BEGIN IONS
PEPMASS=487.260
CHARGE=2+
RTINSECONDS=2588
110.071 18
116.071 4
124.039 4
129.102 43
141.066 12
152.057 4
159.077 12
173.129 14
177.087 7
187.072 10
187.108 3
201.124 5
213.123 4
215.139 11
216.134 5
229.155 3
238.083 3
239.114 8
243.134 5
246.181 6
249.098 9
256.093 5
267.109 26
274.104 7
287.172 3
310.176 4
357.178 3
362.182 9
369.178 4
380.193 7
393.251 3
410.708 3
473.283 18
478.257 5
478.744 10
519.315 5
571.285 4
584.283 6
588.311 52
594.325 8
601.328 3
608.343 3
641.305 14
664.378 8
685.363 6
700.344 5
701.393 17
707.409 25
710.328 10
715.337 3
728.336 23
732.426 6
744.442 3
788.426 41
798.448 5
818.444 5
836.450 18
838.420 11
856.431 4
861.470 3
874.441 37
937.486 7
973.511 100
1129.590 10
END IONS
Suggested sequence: HEIGFGSKV
ID confidence: high
Not ruled out: none found
Theoretical neutral mass: 972.5029 Da
Explained intensity: 45%
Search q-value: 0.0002
Source protein: Parkinson disease protein 7 (PARK7, Q99497)
Protein positions: 115-123
Protein's organism: Homo sapiens
Order not shown by the fragments: G4-F5
Fragment assignments: 110.071 [imm. H] | 187.108 [y4-NH3++] | 229.155 [y2-NH3] | 239.114 [a2] | 246.181 [y2] | 249.098 [b2-H2O] | 267.109 [b2] | 362.182 [b3-H2O] | 380.193 [b3] | 478.257 [precursor-H2O++] | 478.744 [precursor-NH3++] | 584.283 [b5] | 594.325 [y6] | 641.305 [b6] | 700.344 [a7] | 707.409 [y7] | 710.328 [b7-H2O] | 728.336 [b7] | 818.444 [y8-H2O] | 836.450 [y8] | 838.420 [b8-H2O] | 856.431 [b8] | 973.511 [precursor]
Likely co-fragmented peptide: GESLDGRQI (2+, m/z 487.75): 187.072 [b2] | 274.104 [b3] | 473.283 [y4] | 588.311 [y5] | 701.393 [y6] | 715.337 [b7] | 788.426 [y7]

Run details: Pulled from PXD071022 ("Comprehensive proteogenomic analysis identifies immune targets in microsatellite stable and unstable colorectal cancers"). Organism(s): Homo sapiens. Sample conditions: material: primary tumor tissue (large intestine); clinical group: mucinous adenocarcinoma; extract: HLA class I peptides (W6/32 immunoprecipitation). Proteolytic digestion was not part of the sample preparation. Acquisition was done on Orbitrap Ascend.